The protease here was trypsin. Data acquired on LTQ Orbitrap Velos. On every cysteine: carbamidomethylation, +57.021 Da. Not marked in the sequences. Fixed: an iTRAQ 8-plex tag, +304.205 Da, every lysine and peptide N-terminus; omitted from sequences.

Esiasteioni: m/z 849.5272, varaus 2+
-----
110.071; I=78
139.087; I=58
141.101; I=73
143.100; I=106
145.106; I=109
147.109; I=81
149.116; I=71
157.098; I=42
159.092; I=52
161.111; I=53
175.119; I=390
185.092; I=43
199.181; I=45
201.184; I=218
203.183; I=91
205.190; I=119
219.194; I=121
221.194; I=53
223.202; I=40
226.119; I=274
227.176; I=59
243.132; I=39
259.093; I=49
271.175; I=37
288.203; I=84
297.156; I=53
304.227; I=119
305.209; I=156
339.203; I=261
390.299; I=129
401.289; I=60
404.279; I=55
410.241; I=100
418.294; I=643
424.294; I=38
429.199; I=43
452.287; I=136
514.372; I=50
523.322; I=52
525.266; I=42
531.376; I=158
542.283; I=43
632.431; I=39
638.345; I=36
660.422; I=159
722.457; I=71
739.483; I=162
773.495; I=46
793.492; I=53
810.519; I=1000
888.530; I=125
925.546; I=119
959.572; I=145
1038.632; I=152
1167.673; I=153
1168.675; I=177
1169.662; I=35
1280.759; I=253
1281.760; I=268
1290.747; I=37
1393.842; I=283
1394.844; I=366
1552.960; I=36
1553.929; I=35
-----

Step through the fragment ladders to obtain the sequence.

The precursor appears at m/z 849.5272 with charge 2+; its neutral mass is 1697.040 Da.

y series, reading in from the C-terminus, initial value water plus a proton (19.018):
y1 175.119: +156.101 = R
y2 288.203: +113.084 = L/I
y3 401.289: +113.086 = L/I
y4 514.372: +113.083 = L/I
y6 739.483: +225.111 = a gap that may be P + Q (this step gives no order)
y7 810.519: +71.036 = A
y8 925.546: +115.027 = D
y9 1038.632: +113.086 = L/I
y10 1167.673: +129.041 = E
y11 1280.759: +113.086 = L/I
Remainder from the last y ion to MH+: 417.29 = L/I with the terminal +304.21

b ladder as read from the N-terminus, with a proton (1.007) as the base:
b1 418.294: +417.287 = L/I with the terminal +304.21
b2 531.376: +113.082 = L/I
b3 660.422: +129.046 = E
b5 888.530: +228.108 = a gap that may be D + L/I, or E + V, or M + P (this step gives no order)
b6 959.572: +71.042 = A

Putting the steps together: LLELDA{225.111}LLLR. This is not a full sequence. L is written for L/I.

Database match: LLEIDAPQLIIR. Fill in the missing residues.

225.111 = PQ (calculated 225.111)
The peptide's calculated mass is 1697.039 Da.

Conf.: 99%
Labelled peaks:
- y_1, 175.119
- internal LI-CO, 199.181
- internal PQ, 226.119
- internal LI, 227.176
- internal LE, 243.132
- y_2-NH3, 271.175
- y_2, 288.203
- internal APQ, 297.156
- internal PQL, 339.203
- a_1, 390.299
- y_3, 401.289
- internal APQL, 410.241
- b_1, 418.294
- internal EIDA, 429.199
- internal PQLI, 452.287
- y_4, 514.372
- b_2, 531.376
- a_3, 632.431
- b_3, 660.422
- y_6-NH3, 722.457
- y_6, 739.483
- y_7-NH3, 793.492
- y_7, 810.519
- b_5, 888.530
- y_8, 925.546
- b_6, 959.572
- y_9, 1038.632
- y_10, 1167.673
- y_10 isotope, 1168.675
- y_11, 1280.759
- y_11 isotope, 1281.760